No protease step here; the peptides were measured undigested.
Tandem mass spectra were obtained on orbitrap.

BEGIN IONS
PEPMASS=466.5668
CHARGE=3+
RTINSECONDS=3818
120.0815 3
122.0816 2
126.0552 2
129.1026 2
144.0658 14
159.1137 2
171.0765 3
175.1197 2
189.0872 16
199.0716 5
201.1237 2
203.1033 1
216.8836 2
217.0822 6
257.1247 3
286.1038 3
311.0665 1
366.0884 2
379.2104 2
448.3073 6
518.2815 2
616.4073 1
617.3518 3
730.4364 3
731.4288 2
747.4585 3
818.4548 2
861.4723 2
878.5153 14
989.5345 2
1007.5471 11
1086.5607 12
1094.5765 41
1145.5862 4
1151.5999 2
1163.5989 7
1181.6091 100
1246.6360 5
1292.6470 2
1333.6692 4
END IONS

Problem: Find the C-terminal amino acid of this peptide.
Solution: R, arginine.

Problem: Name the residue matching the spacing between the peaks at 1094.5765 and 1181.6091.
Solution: gap=87.0326; residue=serine (S); residue mass=87.0320

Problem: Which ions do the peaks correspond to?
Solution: 175.1197 y1; 379.2104 y3; 747.4585 y6; 878.5153 y7; 1007.5471 y8; 1094.5765 y9; 1181.6091 y10; 217.0822 b2; 518.2815 y4-NH3; 617.3518 y5-NH3; 730.4364 y6-NH3; 861.4723 y7-NH3; 989.5345 y8-H2O; 1163.5989 y10-H2O; 199.0716 b2-H2O; 286.1038 b3-H2O; 189.0872 a2; 120.0815 imm. F

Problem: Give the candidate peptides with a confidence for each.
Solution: DTSSEMLVRFGR
Reliability: 0.99

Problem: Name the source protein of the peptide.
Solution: Cilia- and flagella- associated protein 210 (CFAP210, Q0VFZ6), residues 2 to 13.

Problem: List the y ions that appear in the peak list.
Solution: y1, y3, y6, y7, y8, y9 and y10.

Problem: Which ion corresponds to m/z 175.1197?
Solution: m/z 175.1197, ion y1, the last residue (R), charge 1+.

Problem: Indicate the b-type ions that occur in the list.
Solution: b2.